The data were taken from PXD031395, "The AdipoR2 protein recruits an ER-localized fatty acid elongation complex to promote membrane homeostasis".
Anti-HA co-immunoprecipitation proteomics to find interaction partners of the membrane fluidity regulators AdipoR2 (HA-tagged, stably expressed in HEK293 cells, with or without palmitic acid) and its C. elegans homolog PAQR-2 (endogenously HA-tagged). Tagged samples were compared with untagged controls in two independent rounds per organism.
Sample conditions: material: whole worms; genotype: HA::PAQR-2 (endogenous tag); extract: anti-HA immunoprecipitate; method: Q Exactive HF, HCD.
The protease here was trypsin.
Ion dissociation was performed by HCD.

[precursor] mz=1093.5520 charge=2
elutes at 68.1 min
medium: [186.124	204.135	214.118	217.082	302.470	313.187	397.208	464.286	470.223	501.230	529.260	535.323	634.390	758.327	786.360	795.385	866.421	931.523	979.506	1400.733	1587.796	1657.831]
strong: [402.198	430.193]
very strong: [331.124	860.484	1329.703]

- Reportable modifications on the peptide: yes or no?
  Negative.

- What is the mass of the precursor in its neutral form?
  2185.089 Da, found by subtracting 1.00728 from the m/z and multiplying the difference by 2.

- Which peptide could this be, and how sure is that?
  {"SENVVADAAPATEAPEVALFGK": "very strong"}

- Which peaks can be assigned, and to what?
  y2-H2O+ at 186.124; y2+ at 204.135; internal NV at 214.118; b2+ at 217.082; internal NVV at 313.187; b3+ at 331.124; internal APEV at 397.208; a4+ at 402.198; b4+ at 430.193; y4+ at 464.286; internal PATEA at 470.223; b5+ at 529.260; y5+ at 535.323; y6+ at 634.390; b8+ at 786.360; y8+ at 860.484; y9+ at 931.523; y13+ at 1329.703; y14+ at 1400.733; y17+ at 1657.831

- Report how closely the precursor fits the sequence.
  Compared with the calculated m/z (1093.5524), the error amounts to -0.4 ppm.

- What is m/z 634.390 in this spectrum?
  m/z 634.390, ion y6+, the last 6 residues (VALFGK), charge 1+.